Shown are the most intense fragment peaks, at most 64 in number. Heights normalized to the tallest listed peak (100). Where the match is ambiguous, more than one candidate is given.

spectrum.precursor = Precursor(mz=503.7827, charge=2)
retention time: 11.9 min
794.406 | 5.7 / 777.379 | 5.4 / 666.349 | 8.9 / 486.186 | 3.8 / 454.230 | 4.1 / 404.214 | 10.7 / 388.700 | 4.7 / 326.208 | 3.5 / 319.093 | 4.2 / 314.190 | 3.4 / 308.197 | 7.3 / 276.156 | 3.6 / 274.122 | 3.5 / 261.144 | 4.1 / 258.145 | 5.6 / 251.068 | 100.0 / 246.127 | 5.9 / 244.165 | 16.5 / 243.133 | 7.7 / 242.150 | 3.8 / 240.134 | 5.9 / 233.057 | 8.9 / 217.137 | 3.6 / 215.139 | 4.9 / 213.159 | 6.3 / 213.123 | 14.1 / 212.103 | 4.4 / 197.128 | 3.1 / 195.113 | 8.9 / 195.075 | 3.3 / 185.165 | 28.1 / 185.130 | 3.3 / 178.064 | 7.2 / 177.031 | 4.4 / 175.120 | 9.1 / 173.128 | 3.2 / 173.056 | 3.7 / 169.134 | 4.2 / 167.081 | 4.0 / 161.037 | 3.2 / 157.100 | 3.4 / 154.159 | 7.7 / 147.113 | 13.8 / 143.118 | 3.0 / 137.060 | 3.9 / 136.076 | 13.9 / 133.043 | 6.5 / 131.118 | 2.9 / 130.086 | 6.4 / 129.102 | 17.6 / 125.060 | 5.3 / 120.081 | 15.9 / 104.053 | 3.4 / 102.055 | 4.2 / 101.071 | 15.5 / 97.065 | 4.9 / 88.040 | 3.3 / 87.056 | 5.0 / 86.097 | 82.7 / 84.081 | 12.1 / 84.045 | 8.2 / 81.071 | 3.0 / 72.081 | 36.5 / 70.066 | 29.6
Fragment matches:
imm(V)	72.081
imm(E-H2O)	84.045
imm(K-NH3)	84.081
imm(L/I)	86.097
imm(Q)	101.071
imm(E)	102.055
y1-H2O	129.102
y1-NH3	130.086
imm(Y)	136.076
y1	147.113
a2	185.165
b2	213.159
y2-H2O	258.145
y2	276.156
y7-H2O²⁺	388.700
y4	404.214
y6	666.349
y7-NH3	777.379
y7	794.406
Sequences that fit:
#1 VLQYVGAEK - 95%
Modifications: none

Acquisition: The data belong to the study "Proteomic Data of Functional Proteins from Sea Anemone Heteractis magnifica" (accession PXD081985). Experimental condition: organism: Heteractis magnifica; material: tentacle tissue. Digestion of the proteins employed trypsin. Recorded with HCD fragmentation (instrument: Q Exactive).